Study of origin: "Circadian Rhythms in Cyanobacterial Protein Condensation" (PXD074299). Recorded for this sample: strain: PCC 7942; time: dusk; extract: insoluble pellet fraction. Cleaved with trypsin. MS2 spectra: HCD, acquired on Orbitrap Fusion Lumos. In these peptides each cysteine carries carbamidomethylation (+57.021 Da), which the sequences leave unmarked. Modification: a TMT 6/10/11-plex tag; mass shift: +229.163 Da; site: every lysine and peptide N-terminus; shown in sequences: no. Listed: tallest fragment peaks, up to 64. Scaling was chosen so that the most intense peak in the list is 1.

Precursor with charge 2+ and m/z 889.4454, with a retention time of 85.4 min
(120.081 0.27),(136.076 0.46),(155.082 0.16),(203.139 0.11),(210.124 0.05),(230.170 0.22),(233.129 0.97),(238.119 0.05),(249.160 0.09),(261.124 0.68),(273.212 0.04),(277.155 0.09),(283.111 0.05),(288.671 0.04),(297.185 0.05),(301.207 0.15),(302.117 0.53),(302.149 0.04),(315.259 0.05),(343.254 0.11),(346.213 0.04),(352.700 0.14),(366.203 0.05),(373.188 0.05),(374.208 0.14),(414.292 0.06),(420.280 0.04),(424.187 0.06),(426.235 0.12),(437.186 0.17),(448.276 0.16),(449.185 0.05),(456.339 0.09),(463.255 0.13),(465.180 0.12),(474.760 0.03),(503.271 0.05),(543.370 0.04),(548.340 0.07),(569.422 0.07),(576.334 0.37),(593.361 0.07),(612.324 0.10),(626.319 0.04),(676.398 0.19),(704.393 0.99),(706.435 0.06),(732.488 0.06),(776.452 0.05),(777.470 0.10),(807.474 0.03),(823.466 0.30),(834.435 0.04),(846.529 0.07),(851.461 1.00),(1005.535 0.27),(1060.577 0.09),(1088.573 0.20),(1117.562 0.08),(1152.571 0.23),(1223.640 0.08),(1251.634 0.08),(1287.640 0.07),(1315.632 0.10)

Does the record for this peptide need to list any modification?
Yes. To be listed: oxidation on M8.

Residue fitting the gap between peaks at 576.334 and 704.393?
The distance between the peaks is 128.059, which fits the residue mass of glutamine (Q), 128.059.

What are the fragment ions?
203.139 = y2 | 366.203 = y3 | 463.255 = y4 | 626.319 = y5 | 301.207 = b1 | 448.276 = b2 | 576.334 = b3 | 704.393 = b4 | 851.461 = b5 | 1005.535 = b7 | 1152.571 = b8 | 1315.632 = b9 | 834.435 = b5-NH3 | 1088.573 = b8-CH4SO | 1251.634 = b9-CH4SO | 273.212 = a1 | 420.280 = a2 | 548.340 = a3 | 676.398 = a4 | 823.466 = a5 | 1287.640 = a9 | 155.082 = PG internal | 233.129 = YP-CO internal | 249.160 = YL-CO internal | 261.124 = YP internal | 277.155 = YL internal | 302.117 = PGM(+15.99) internal | 302.149 = FPG internal | 373.188 = QFP internal | 374.208 = PYL internal | 424.187 = YPY internal | 449.185 = FPGM(+15.99) internal | 465.180 = PGM(+15.99)Y internal | 120.081 = immonium F | 136.076 = immonium Y | 230.170 = whole tag

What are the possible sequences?
AFQQFPGM(+15.99)YPYLA (prob. 98%)

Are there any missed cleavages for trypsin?
No missed sites.

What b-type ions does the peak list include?
b1, b2, b3, b4, b5, b7, b8 and b9.